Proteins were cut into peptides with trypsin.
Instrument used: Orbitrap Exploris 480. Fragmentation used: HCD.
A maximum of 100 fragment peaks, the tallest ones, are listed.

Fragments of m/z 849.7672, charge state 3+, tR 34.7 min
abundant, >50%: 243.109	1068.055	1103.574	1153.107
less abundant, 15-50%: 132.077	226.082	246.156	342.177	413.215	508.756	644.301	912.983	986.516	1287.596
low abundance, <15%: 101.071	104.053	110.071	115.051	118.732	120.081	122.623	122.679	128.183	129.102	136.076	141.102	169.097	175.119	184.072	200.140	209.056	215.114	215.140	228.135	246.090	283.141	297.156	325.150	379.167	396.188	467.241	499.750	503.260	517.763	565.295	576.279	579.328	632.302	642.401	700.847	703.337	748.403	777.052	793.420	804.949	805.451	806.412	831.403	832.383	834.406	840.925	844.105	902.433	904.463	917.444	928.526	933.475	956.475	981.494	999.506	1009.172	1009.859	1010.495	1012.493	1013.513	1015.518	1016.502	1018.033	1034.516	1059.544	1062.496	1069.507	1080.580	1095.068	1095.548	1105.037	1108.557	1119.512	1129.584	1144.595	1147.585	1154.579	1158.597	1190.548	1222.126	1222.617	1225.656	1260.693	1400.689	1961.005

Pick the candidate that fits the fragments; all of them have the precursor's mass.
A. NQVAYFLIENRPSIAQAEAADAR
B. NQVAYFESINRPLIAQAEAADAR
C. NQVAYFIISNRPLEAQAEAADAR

Choose B, NQVAYFESINRPLIAQAEAADAR. Matching b and y ions: 17 for A, 20 for B and 16 for C.

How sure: confident, 99%
Peak annotations:
imm. Q 101.071
imm. F 120.081
imm. Y 136.076
y1 175.119
int QV-CO 200.140
a2 215.114
b2-NH3 226.082
int QV 228.135
b2 243.109
y2 246.156
b3-NH3 325.150
b3 342.177
b4-NH3 396.188
b4 413.215
y10-NH3^2+ 499.750
y5 503.260
b5 576.279
y6 632.302
y7 703.337
y14^2+ 748.403
y15^2+ 804.949
y15^2+ M+1 805.451
y8 831.403
precursor-NH3^3+ 844.105
y9 902.433
y17-NH3^2+ 904.463
y17^2+ 912.983
y18^2+ 986.516
y10 1015.518
y19-NH3^2+ 1059.544
y19^2+ 1068.055
y20^2+ 1103.574
y21-NH3^2+ 1144.595
y21^2+ 1153.107
y12 1225.656